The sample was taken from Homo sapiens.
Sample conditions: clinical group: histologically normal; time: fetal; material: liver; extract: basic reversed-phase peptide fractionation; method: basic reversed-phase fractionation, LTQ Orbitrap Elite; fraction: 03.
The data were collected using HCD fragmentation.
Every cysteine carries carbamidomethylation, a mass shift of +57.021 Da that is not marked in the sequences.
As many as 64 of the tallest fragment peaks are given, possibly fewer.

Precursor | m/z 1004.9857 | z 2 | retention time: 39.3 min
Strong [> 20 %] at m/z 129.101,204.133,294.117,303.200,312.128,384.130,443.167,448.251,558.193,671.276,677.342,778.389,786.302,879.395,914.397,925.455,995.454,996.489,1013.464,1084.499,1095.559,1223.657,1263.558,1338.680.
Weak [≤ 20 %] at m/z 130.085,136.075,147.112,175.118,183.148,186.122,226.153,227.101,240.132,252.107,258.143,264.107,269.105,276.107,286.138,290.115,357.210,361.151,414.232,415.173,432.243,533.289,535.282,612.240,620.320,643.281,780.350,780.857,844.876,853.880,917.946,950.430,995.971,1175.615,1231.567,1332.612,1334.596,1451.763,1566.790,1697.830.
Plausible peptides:
#1 SSHMDIDKVAFTGSTEVGK 0.99
Mods: none | Molecular formula: C85H137N23O31S | Theoretical neutral mass: 2007.9572 Da | Intensity explained: 78% | Protein match: Aldehyde dehydrogenase 1A1 (ALDH1A1, P00352) | Position in protein: 234-252 | Protein's organism: Homo sapiens | Order not shown by the fragments: none
Fragment matches:
147.112 → y1 +K
204.133 → y2 +G
303.200 → y3 +V
432.243 → y4 +E
533.289 → y5 +T
620.320 → y6 +S
677.342 → y7 +G
778.389 → y8 +T
925.455 → y9 +F
996.489 → y10 +A
1095.559 → y11 +V
1223.657 → y12 +K
1338.680 → y13 +D
1451.763 → y14 +I
1566.790 → y15 +D
1697.830 → y16 +M
917.946 → y17(2+) +H
312.128 → b3 +SSH
443.167 → b4 +M
558.193 → b5 +D
671.276 → b6 +I
786.302 → b7 +D
914.397 → b8 +K
1013.464 → b9 +V
1084.499 → b10 +A
1231.567 → b11 +F
1332.612 → b12 +T
853.880 → b16(2+)
129.101 → y1-H2O
130.085 → y1-NH3
186.122 → y2-H2O
414.232 → y4-H2O
294.117 → b3-H2O
995.454 → b9-H2O
780.350 → b15-H2O(2+)
844.876 → b16-H2O(2+)
415.173 → a4
643.281 → a6
995.971 → precursor-H2O(2+)
269.105 → int. HM
286.138 → int. EVG
357.210 → int. IDK
384.130 → int. HMD
780.857 → b15-H2O(2+) iso1
Probably mixed in: VASMAQSAPSEAPSCSPFGK [z=2] - b3 258.143, y4 448.251, y5 535.282, y8 879.395, y9 950.430, y12 1263.558, y13 1334.596